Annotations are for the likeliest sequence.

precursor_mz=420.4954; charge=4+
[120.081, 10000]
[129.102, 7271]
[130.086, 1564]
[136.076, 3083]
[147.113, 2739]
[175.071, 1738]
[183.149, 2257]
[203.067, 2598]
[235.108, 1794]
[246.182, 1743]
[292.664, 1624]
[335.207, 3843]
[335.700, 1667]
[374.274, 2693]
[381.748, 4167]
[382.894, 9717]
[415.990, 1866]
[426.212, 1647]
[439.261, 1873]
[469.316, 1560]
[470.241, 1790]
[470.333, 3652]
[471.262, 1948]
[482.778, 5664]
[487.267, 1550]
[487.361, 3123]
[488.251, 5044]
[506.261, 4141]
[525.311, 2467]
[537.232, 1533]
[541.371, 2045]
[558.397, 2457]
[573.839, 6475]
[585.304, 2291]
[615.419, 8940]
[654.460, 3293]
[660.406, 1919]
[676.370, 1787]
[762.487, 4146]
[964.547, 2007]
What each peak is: y1 (147.11), y2 (246.18), y3 (374.27), y4 (487.36), y5 (558.40), y6 (615.42), y7 (762.49), y7^2 (381.75), y8^2 (439.26), y9 (964.55), y9^2 (482.78), y1-18 (129.10), y1-17 (130.09), y4-17 (470.33), y5-17 (541.37), b4-18 (487.27), b4-17 (488.25), b5-17 (585.30), b5-18^2 (292.66), parent-18^4 (415.99), internal SD-28 (175.07), internal SD (203.07), Imm-F (120.08)
Call: QFKTPISDFGAIKVK
Match confidence: secure
Mods: none
Molecular formula: C79H127N19O21
Bond coverage: 9 of 14
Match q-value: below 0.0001
Protein match: Butyryl-CoA dehydrogenase (Celly_2543, F0RIL6)
Protein's organism: Cellulophaga lytica
Neutral mass: 1677.952 Da
Order not shown by the fragments: Q1-I6

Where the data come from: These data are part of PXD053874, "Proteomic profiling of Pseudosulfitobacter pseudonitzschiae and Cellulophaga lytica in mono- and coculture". Species in the dataset: Cellulophaga lytica and Pseudosulfitobacter pseudonitzschiae. Recorded for this sample: material: cells from agar colonies; medium: RMAR agar (1.2% agar). The sample was digested using trypsin. Acquisition: HCD on Orbitrap Exploris 480.